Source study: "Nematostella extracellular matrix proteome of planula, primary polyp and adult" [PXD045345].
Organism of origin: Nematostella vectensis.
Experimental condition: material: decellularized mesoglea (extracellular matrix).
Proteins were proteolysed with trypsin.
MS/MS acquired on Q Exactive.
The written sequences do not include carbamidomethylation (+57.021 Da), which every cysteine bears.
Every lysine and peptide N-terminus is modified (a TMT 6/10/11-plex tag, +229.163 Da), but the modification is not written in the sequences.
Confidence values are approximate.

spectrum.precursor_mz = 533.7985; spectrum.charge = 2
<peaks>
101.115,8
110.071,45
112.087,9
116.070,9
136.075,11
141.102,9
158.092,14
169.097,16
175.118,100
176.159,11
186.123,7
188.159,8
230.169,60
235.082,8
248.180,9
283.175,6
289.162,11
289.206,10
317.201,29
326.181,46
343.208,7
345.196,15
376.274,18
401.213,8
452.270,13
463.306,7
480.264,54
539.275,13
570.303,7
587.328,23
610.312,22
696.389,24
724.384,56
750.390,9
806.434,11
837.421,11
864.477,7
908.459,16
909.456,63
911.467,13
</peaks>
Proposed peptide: SYPFPAR
Conf.: confident
Alternative assignments: none close
PTMs: only the fixed ones | Precursor mass error: +1.3 ppm | Share of listed intensity explained: 60% | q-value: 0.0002 | Protein match: 3-keto-disaccharide hydrolase domain-containing protein (NEMVEDRAFT_v1g246689, A7SQ30) | Location: 206-212 | Order not fixed by the main ion series: P3-F4, P5-A6
Explained peaks:
<peaks>
101.115,8 = ?
110.071,45 = ?
112.087,9 = R-NH3 immonium
116.070,9 = ?
136.075,11 = Y immonium
141.102,9 = internal PA-CO
158.092,14 = y1-NH3+
169.097,16 = internal PA
175.118,100 = y1+
176.159,11 = ?
186.123,7 = ?
188.159,8 = ?
230.169,60 = whole tag
235.082,8 = ?
248.180,9 = ?
283.175,6 = ?
289.162,11 = ?
289.206,10 = a1+
317.201,29 = b1+
326.181,46 = y3-NH3+
343.208,7 = y3+
345.196,15 = ?
376.274,18 = ?
401.213,8 = ?
452.270,13 = a2+
463.306,7 = ?
480.264,54 = b2+
539.275,13 = ?
570.303,7 = y5-NH3+
587.328,23 = y5+
610.312,22 = ?
696.389,24 = a4+
724.384,56 = b4+
750.390,9 = y6+
806.434,11 = ?
837.421,11 = ?
864.477,7 = ?
908.459,16 = ?
909.456,63 = ?
911.467,13 = ?
</peaks>